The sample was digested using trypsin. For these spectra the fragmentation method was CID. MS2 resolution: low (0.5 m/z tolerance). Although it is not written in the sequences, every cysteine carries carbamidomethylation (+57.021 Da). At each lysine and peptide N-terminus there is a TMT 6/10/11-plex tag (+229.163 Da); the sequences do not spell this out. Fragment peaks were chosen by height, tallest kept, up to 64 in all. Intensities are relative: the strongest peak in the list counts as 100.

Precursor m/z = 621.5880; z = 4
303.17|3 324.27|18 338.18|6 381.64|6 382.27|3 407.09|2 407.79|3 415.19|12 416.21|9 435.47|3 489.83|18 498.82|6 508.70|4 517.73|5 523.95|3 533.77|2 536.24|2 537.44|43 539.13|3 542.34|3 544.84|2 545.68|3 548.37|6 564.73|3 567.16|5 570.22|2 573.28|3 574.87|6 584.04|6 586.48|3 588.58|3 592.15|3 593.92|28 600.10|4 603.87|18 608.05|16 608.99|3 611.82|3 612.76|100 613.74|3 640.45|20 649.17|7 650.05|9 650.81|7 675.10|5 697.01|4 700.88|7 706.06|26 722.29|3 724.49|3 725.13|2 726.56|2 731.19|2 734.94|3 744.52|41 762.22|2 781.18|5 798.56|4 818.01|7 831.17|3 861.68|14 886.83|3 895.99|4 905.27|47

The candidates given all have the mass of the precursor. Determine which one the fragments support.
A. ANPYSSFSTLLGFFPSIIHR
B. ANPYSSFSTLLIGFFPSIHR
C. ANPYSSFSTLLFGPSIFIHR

A

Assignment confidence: confident
Identified fragments:
b2 415.19
y9²⁺ 537.44
y10²⁺ 593.92
y16³⁺ 603.87
b10-H2O²⁺ 640.45
b11²⁺ 706.06
y13²⁺ 744.52
y15²⁺ 861.68
y16²⁺ 905.27